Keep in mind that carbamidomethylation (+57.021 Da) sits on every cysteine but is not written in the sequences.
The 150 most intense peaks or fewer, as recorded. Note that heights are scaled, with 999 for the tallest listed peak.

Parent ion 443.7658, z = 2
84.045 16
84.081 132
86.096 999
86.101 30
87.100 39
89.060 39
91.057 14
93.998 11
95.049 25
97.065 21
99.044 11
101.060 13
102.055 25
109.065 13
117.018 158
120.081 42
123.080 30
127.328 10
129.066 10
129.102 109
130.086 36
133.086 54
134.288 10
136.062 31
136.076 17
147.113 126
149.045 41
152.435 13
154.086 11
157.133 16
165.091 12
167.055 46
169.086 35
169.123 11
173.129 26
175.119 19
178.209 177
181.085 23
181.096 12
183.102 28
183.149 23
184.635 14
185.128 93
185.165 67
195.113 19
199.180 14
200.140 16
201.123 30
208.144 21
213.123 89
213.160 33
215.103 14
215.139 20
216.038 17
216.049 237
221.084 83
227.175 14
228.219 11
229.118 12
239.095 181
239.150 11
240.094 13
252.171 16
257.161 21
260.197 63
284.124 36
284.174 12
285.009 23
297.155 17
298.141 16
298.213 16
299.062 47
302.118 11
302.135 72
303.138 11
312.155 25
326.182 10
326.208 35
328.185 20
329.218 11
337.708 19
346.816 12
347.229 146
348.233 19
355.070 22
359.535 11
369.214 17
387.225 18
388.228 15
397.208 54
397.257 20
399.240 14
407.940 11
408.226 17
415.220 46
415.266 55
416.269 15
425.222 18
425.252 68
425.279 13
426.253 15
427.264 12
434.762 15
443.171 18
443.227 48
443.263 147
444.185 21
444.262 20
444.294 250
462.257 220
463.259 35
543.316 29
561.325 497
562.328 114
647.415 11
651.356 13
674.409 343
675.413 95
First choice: (+42.01)-IVADVSIK (prob. 98%)
Calculated mass: 885.5171 Da; Intensity explained: 40%; Precursor neutral mass: 885.517 Da; Residues the ladder does not order: I1-A3, D4-V5
Peak identities:
Imm-L/I	86.10
y5	561.33
y3	347.23
Imm-K-NH3	84.08
y1	147.11
y5 isotope	562.33
y1-H2O	129.10
int DVS	302.14
y2	260.20
int DVSI	415.22
Imm-L/I isotope	87.10
y1-NH3	130.09
int DVS-H2O	284.12
b3	326.21
y5-H2O	543.32
y4-NH3^2+	215.14
y3 isotope	348.23
a3	298.21
parent-H2O^2+	434.76
a2	227.18
y3-H2O	329.22
int DVS isotope	303.14

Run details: The sample material stems from Borreliella burgdorferi.